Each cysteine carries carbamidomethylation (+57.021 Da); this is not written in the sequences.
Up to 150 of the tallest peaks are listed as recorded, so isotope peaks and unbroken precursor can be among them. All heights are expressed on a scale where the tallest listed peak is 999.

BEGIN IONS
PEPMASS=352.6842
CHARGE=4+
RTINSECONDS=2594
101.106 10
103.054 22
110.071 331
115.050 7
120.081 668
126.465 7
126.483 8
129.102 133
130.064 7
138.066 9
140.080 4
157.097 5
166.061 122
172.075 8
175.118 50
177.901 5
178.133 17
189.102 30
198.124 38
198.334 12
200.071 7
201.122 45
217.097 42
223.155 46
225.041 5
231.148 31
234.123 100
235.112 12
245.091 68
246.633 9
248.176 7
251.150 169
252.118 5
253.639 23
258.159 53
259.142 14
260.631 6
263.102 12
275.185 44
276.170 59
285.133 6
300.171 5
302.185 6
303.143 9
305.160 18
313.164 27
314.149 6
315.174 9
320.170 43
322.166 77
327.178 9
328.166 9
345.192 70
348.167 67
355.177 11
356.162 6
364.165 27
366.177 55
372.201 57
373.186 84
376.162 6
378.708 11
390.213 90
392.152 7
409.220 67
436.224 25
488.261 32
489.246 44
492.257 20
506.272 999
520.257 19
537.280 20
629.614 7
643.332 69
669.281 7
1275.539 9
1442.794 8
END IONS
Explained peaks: 175.12 (y_1 +R) | 409.22 (y_3 +SF) | 506.27 (y_4 +P) | 253.64 (y_4^2) | 643.33 (y_5 +H) | 322.17 (y_5^2) | 378.71 (y_6^2 +I) | 436.22 (y_7^2 +D) | 276.17 (b_2 +KF) | 390.21 (b_3 +N) | 537.28 (b_4 +F) | 305.16 (y_2-17) | 488.26 (y_4-18) | 489.25 (y_4-17) | 313.16 (y_5-18^2) | 258.16 (b_2-18) | 259.14 (b_2-17) | 372.20 (b_3-18) | 373.19 (b_3-17) | 520.26 (b_4-17) | 260.63 (b_4-17^2) | 101.11 (a_1) | 248.18 (a_2) | 223.16 (int IH-28) | 251.15 (int IH) | 263.10 (int FD) | 366.18 (int DIH) | 110.07 (immonium H) | 120.08 (immonium F)
ID: KFNFDIHPSFR (99%)
Calculated monoisotopic mass: 1406.7095 Da; Precursor mass error: -1.3 ppm; Intensity explained: 73%; Bond coverage: 8 of 10; Source protein: Actin-related protein 4 (SMACR_05805, A0A8S8ZLA6); Precursor neutral mass: 1406.708 Da

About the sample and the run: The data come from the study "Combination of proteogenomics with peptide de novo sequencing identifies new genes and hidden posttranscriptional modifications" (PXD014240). Organism: Sordaria macrospora. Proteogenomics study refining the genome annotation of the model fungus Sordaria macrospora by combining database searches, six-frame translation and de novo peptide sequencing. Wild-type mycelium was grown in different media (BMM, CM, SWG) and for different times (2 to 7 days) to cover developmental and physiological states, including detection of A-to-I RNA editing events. Sample conditions: strain: R19027 (wild type); genotype: wild type; genome: PRJNA391581; material: mycelium; time: 7 days; medium: BMM liquid medium; method: trypsin digestion, pH 8. Digestion enzyme: trypsin.